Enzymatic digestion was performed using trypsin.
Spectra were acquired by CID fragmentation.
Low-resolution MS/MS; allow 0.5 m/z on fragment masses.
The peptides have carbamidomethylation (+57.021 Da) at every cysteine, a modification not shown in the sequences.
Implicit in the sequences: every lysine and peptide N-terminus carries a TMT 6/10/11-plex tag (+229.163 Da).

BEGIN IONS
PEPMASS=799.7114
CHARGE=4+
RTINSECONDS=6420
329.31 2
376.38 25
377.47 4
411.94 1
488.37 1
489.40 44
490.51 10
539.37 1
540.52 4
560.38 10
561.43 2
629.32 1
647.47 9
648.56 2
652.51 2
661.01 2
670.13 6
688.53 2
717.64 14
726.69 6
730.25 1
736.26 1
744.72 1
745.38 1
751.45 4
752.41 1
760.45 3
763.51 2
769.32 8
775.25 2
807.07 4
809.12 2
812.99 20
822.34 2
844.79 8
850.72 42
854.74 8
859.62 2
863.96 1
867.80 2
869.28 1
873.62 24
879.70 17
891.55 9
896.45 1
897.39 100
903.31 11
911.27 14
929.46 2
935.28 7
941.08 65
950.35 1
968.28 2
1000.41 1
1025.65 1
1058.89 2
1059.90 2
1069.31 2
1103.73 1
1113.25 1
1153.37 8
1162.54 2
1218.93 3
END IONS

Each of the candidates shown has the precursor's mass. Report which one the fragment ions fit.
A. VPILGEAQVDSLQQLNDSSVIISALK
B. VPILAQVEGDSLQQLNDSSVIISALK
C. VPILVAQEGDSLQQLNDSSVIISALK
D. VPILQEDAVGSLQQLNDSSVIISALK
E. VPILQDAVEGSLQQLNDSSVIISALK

C fits best. How many b and y ions does each candidate match? 14 for A, 16 for B, 18 for C, 14 for D and 14 for E.

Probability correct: 0.99
What each peak is:
  329.31 b(1)
  376.38 y(1)
  377.47 y(1) isotope
  489.40 y(2)
  490.51 y(2) isotope
  560.38 y(3)
  561.43 y(3) isotope
  647.47 y(4)
  648.56 y(4) isotope
  751.45 b(5)
  752.41 b(5) isotope
  760.45 y(5)
  854.74 b(14)^2+
  873.62 y(6)
  911.27 b(15)^2+
  968.28 b(16)^2+
  1069.31 b(18)^2+
  1153.37 b(20)-H2O^2+
  1218.93 b(21)^2+